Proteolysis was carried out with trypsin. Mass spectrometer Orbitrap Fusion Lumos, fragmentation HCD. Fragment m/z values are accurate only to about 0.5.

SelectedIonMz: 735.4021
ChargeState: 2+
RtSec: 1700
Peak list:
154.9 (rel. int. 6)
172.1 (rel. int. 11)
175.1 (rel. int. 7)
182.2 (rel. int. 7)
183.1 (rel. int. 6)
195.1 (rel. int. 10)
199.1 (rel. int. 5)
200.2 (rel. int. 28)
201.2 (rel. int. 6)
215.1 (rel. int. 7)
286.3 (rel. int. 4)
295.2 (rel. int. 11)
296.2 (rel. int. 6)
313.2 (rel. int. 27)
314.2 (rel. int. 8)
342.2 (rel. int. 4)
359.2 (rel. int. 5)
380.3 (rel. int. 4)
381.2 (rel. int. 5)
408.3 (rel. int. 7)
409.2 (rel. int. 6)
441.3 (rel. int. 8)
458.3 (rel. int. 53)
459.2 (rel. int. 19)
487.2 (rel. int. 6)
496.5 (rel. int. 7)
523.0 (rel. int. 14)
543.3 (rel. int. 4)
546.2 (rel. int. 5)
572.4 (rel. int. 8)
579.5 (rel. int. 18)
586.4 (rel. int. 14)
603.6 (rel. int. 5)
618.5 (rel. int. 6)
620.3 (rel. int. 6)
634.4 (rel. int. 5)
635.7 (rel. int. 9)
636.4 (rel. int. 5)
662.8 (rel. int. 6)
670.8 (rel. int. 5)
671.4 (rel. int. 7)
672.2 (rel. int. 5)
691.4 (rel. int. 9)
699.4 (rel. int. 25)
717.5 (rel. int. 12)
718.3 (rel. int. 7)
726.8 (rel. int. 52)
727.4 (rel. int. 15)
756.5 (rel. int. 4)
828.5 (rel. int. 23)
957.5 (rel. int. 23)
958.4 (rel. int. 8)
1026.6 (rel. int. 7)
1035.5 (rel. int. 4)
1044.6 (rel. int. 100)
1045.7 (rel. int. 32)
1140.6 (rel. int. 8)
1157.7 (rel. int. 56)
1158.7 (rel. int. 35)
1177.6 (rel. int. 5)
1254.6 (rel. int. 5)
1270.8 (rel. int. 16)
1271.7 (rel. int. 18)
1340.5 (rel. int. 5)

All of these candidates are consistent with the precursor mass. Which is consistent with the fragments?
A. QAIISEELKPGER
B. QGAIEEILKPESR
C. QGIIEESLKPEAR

Answer A: QAIISEELKPGER. Matching the b and y ions to the spectrum gives 15 for A, 2 for B and 4 for C.

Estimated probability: 99%
Assignments: 175.1: y1 | 458.3: y4 | 586.4: y5 | 699.4: y6 | 828.5: y7 | 957.5: y8 | 1044.6: y9 | 523.0: y9 2+ | 1157.7: y10 | 579.5: y10 2+ | 1270.8: y11 | 671.4: y12 2+ | 200.2: b2 | 313.2: b3 | 441.3: y4-NH3 | 1026.6: y9-H2O | 1140.6: y10-NH3 | 182.2: b2-H2O | 295.2: b3-H2O | 408.3: b4-H2O | 172.1: a2 | 726.8: prec-H2O 2+ | 459.2: y4 isotope | 958.4: y8 isotope | 1045.7: y9 isotope | 1158.7: y10 isotope